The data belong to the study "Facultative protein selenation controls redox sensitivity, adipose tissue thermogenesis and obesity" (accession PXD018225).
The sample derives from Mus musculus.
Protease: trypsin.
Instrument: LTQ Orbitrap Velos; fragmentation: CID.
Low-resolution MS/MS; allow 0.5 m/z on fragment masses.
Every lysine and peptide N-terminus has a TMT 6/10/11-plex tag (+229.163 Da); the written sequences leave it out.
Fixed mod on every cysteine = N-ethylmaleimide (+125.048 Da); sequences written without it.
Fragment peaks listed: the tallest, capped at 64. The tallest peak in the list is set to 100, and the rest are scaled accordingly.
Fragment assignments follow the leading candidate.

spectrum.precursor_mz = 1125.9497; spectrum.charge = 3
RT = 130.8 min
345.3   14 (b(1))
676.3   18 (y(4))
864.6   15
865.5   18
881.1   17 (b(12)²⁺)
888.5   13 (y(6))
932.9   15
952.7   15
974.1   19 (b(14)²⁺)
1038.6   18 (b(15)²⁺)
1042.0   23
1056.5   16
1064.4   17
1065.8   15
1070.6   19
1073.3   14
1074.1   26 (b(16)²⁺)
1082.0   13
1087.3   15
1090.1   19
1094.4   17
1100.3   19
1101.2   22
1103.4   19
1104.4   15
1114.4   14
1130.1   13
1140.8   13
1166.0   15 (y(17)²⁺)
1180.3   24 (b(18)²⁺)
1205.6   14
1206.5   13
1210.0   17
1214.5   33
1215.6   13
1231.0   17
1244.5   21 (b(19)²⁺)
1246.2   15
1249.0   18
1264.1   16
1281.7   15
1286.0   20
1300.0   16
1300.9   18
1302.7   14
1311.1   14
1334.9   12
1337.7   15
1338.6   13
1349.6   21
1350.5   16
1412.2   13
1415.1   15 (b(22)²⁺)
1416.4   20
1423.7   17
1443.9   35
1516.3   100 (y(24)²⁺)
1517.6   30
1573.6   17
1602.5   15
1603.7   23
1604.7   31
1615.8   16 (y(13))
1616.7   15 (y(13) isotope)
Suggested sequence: N[Deamidated]GFEPASLKEEVGEEAIVELVENGK, 70%
Neutral mass: 3374.827 Da